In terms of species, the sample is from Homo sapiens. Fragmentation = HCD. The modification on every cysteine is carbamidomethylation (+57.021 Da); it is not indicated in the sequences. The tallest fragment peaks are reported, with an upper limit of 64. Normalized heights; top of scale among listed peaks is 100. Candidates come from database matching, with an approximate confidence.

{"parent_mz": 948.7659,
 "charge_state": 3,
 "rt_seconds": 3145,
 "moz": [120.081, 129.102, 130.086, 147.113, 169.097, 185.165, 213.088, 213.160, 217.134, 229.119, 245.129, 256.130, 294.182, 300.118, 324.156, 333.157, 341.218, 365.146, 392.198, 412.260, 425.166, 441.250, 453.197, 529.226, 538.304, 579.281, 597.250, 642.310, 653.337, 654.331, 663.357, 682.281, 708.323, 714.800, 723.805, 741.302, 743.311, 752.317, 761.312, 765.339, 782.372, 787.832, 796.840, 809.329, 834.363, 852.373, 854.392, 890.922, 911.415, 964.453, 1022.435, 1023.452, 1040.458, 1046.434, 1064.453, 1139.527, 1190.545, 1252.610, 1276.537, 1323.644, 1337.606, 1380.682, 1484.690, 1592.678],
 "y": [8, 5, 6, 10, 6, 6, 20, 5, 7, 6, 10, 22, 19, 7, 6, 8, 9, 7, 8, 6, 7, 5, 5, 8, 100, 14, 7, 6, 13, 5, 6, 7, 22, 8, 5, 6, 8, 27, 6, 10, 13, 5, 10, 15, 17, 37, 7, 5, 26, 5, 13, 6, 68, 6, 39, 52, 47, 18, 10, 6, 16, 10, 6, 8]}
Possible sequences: {"PASPPEEGSPDPDSTGALVEEEDPFFK": "99%"}
Modified residues: none
Error: +3.4 ppm
Backbone bonds with an ion: 20 of 26
Protein's organism: Homo sapiens
Order not fixed by the main ion series: P1-A2, P4-E6, P10-D11, P12-D13, S14-T15
Peak annotations: immonium F (120.081); y1-H2O (129.102); y1-NH3 (130.086); y1 (147.113); b2 (169.097); int. LV-CO (185.165); int. PD (213.088); int. LV (213.160); int. PF-CO (217.134); int. VE (229.119); int. PF (245.129); b3 (256.130); y2 (294.182); int. SPD (300.118); int. PPE (324.156); int. GALV (341.218); int. PFF (392.198); int. PDPD (425.166); y3 (441.250); int. PPEE (453.197); int. PDSTGA (529.226); y4 (538.304); b6 (579.281); int. PPEEGS (597.250); y5 (653.337); b7 (708.323); b8 (765.339); y6 (782.372); b9-H2O (834.363); b9 (852.373); y16²⁺ (890.922); y7 (911.415); y8-H2O (1022.435); y8 (1040.458); b11-H2O (1046.434); b11 (1064.453); y9 (1139.527); y10 (1252.610); b13 (1276.537); y11 (1323.644); y12 (1380.682); b17 (1592.678)